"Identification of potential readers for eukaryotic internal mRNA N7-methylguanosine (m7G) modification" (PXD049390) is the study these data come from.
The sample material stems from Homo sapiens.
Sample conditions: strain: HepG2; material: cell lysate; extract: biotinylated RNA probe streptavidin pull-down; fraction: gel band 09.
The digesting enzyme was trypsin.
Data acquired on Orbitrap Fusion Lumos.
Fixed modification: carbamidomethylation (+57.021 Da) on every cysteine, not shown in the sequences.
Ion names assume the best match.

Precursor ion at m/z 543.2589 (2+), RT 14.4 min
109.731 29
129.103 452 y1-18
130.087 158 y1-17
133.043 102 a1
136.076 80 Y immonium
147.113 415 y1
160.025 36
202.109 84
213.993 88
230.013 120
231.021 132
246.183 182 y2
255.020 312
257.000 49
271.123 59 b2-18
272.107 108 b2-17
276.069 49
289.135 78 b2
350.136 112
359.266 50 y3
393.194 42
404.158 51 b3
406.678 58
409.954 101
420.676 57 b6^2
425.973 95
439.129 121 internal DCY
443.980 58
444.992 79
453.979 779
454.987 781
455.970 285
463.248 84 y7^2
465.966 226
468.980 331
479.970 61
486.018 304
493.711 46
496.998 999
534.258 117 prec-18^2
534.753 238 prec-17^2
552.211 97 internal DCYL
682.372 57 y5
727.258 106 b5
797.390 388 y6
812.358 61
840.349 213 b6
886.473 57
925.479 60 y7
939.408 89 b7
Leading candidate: CKDCYLVK
Est. probability: 0.99
Alternatives: none
Chemical formula: C46H76N12O14S2
Precursor error: -1.2 ppm
Matched intensity: 38%
Bonds covered: 6 of 7
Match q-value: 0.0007
From protein: Large ribosomal subunit protein bL36m (MRPL36, Q9P0J6)
Position in protein: 76-83
Species: Homo sapiens
Residues the ladder does not order: C4-Y5